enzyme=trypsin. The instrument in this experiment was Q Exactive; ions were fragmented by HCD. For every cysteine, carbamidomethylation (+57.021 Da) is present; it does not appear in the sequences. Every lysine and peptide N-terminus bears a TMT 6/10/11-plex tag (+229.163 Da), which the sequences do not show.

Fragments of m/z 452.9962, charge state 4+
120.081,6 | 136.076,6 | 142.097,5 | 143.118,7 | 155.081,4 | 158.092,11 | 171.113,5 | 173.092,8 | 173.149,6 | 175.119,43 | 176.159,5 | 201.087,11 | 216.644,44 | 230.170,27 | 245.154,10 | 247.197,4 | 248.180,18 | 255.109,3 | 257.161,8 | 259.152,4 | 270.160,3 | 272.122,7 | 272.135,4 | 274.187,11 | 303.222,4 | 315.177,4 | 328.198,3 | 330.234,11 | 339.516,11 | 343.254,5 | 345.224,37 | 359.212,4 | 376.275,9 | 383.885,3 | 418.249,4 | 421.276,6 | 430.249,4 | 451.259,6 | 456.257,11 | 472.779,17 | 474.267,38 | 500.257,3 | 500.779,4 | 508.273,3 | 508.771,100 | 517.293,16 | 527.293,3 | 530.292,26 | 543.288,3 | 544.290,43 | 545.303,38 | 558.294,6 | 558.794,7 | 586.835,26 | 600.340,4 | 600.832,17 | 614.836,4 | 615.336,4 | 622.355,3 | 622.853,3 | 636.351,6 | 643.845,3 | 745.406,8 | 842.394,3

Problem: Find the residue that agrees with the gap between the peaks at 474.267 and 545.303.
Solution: The gap equals 71.036 and corresponds to alanine (A), which has a residue mass of 71.037.

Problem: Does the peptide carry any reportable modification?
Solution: Yes. To report: oxidation on M1 and deamidation on Q11.

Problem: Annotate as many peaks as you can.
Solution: 120.081 (immonium F); 158.092 (y1-17); 175.119 (y1); 230.170 (tag ion); 257.161 (y2-17); 272.122 (AQ(deam)A internal); 274.187 (y2); 328.198 (y3-17); 345.224 (y3); 456.257 (y4-18); 474.267 (y4); 500.779 (y9^2); 517.293 (b3-64); 545.303 (y5); 558.294 (y10^2); 558.794 (y10^2 13C); 614.836 (y11^2); 615.336 (y11^2 13C); 745.406 (b5-64)

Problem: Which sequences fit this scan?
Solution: M(ox)FGIDRDAIAQ(deam)AVR
Est. probability: 90%